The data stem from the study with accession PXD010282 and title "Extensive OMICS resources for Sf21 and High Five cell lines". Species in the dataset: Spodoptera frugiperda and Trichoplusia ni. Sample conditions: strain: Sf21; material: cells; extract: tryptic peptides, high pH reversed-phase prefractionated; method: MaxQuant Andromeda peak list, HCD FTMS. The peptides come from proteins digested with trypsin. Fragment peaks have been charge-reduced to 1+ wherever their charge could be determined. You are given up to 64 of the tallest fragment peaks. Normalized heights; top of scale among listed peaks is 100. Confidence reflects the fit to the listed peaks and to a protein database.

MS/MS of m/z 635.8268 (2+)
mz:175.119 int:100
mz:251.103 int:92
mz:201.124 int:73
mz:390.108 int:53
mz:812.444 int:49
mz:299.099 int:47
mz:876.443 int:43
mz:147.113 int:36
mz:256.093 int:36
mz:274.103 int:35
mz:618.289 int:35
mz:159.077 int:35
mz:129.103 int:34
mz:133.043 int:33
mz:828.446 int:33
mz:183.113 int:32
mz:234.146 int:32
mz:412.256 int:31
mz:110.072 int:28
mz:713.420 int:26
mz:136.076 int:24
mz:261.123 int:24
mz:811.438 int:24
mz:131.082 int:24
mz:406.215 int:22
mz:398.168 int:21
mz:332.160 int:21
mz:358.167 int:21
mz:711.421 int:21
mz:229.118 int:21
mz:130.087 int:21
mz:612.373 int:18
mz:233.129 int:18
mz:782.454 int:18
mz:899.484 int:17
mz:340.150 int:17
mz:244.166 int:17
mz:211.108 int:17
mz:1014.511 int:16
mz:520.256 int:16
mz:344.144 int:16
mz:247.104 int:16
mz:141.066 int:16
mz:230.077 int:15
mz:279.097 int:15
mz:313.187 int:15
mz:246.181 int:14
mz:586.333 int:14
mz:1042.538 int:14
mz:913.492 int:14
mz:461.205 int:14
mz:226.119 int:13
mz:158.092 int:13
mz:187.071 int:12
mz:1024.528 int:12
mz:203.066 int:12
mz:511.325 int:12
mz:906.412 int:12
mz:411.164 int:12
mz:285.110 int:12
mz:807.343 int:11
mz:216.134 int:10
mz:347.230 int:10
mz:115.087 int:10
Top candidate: EVEMAHQVLSK [0.99]
Chemical formula: C54H91N15O18S
Monoisotopic mass: 1269.6387 Da
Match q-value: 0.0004
Residues whose order the peaks leave open: E1-V2, H6-V8
Fragment matches:
110.072 H immonium
129.103 y1-H2O
130.087 y1-NH3
147.113 y1
201.124 a2
211.108 b2-H2O
216.134 y2-H2O
229.118 b2
234.146 y2
340.150 b3-H2O
347.230 y3
358.167 b3
711.421 y6
782.454 y7
807.343 b7-H2O
906.412 b8-H2O
913.492 y8
1024.528 y9-H2O
1042.538 y9